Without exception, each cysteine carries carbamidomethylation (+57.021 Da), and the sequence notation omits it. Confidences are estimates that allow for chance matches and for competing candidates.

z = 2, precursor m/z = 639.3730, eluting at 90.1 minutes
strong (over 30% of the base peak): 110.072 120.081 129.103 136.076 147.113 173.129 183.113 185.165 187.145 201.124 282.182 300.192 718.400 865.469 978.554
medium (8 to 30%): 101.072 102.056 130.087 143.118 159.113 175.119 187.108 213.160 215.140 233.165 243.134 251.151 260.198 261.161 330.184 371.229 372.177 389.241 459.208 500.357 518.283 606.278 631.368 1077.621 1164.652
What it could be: {"ISVIFSLEELK": "secure"}
Modified residues: none; Theoretical neutral mass: 1276.7279 Da; Mass error: +2.8 ppm; From protein: Gamma-tubulin complex component 6 (TUBGCP6, Q96RT7); Measured neutral mass: 1276.731 Da
Peak identities: imm E 102.056; imm F 120.081; y1-H2O 129.103; y1-NH3 130.087; y1 147.113; internal-SV-CO 159.113; a2 173.129; b2-H2O 183.113; internal-VI-CO 185.165; internal-SV 187.108; b2 201.124; internal-VI 213.160; internal-LE-CO 215.140; internal-IF-CO 233.165; internal-LE 243.134; y2 260.198; internal-IF 261.161; b3-H2O 282.182; b3 300.192; y3-H2O 371.229; internal-LEE 372.177; y3 389.241; internal-SLEE 459.208; y4 518.283; y5 631.368; y6 718.400; y7 865.469; y8 978.554; y9 1077.621; y10 1164.652

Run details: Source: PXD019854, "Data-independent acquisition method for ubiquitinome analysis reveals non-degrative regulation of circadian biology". Origin (species): Homo sapiens. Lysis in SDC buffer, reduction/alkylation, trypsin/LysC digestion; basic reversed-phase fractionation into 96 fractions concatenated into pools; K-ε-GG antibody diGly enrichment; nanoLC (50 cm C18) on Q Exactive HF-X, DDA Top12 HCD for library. Experimental condition: strain: U2OS; material: cells; treatment: MG132 (proteasome inhibitor); dose: 10 µM; time: 4 h; medium: DMEM with 10% fetal bovine serum; extract: diGly (K-ε-GG) antibody enrichment; fraction: pool P2. The proteins were cleaved with trypsin. Fragmented by HCD.